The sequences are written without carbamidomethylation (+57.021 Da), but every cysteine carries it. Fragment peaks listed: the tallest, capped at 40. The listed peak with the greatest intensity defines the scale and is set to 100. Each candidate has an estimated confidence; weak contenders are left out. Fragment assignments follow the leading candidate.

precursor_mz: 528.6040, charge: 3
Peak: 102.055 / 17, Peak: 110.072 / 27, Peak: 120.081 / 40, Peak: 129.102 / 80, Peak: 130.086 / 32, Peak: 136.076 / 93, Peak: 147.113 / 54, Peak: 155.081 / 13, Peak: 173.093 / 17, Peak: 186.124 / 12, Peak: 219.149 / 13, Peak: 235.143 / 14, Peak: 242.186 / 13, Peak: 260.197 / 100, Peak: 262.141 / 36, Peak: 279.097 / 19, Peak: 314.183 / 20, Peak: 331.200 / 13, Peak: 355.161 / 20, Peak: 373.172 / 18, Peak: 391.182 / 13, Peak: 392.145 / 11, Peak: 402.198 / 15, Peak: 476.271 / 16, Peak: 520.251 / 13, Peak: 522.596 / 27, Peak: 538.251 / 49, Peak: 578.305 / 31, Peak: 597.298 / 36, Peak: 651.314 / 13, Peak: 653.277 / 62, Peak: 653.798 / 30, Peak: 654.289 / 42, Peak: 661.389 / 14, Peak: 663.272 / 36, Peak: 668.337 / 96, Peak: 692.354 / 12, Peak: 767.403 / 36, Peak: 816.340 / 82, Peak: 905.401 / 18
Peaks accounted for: y1 147.113, y2 260.197, y4 476.271, y6 661.389, y6 2+ 331.200, y10 2+ 578.305, y12 2+ 692.354, y1-H2O 129.102, y1-NH3 130.086, y2-H2O 242.186, b6-H2O 663.272, b8-H2O 905.401, b12-H2O 2+ 653.798, b12-NH3 2+ 654.289, a1 102.055, a2 173.093, precursor-H2O 3+ 522.596, internal-GKTD 402.198, imm(H) 110.072
Proposed sequence: EADLHDLEGKTDLK (highly likely, 90%)
Modifications: none; Formula: C67H110N18O26; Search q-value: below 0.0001; Measured neutral mass: 1582.790 Da; Order taken from the database: E1-A2, D3-L4, H5-E8, G9-K10, T11-D12
Probable co-eluting peptide: KGQPEGAVYDFEDK/3 at m/z 528.25, with b2 186.124, y2 262.141, b3 314.183, y3 391.182, y4 538.251, b6 597.298, y5 653.277, b7 668.337, b8 767.403, y6 816.340

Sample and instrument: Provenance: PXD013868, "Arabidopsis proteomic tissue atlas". Taxonomy: Arabidopsis thaliana. Conditions of this sample: strain: Columbia-0; genotype: wild type. enzyme=trypsin. Tandem mass spectra were obtained on Q Exactive HF by means of HCD fragmentation.